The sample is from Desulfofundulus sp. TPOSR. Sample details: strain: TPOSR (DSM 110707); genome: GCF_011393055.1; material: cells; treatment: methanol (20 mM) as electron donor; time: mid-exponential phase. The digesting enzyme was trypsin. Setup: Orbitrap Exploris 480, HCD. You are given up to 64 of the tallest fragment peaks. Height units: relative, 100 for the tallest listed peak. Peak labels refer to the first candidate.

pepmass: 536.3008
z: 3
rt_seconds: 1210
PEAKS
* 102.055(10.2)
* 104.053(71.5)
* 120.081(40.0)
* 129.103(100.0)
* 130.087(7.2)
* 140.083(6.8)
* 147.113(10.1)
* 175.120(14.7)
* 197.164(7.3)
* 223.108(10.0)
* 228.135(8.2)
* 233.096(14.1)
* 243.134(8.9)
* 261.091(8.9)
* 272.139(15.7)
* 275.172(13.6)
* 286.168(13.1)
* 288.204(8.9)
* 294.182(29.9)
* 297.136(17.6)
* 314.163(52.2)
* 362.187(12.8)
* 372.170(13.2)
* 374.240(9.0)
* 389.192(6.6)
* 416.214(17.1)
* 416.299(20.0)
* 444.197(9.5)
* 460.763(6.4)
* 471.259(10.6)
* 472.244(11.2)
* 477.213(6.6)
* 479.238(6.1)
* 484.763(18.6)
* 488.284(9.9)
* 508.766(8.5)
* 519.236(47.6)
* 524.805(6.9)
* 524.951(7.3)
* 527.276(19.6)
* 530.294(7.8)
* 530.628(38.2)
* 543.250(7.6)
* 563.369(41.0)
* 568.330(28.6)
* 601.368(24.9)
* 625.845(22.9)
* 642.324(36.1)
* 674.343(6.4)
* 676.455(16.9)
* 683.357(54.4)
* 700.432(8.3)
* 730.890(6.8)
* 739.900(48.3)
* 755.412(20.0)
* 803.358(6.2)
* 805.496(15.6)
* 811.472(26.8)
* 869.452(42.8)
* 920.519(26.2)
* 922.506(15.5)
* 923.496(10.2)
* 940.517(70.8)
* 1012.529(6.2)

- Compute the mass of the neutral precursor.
  Computed: 1605.881 Da. Method: (m/z − 1.00728) × 3.

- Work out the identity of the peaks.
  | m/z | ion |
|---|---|
| 683.36 | y11++ |
| 739.90 | y12++ |
| 563.37 | y4 |
| 120.08 | imm. F |
| 530.63 | precursor-NH3+++ |
| 568.33 | y9++ |
| 920.52 | y7 |
| 625.85 | y10++ |
| 416.30 | y3 |
| 676.46 | y5 |
| 805.50 | y6 |
| 175.12 | y1 |
| 472.24 | b4 |
| 102.06 | imm. E |
| 288.20 | y2 |
| 530.29 | precursor-H2O+++ |
| 524.81 | y8++ |
| 730.89 | y12-H2O++ |
| 674.34 | y11-H2O++ |
| 460.76 | y7++ |

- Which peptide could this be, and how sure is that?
  KLDDSKDELFKLR
Reliability: 99%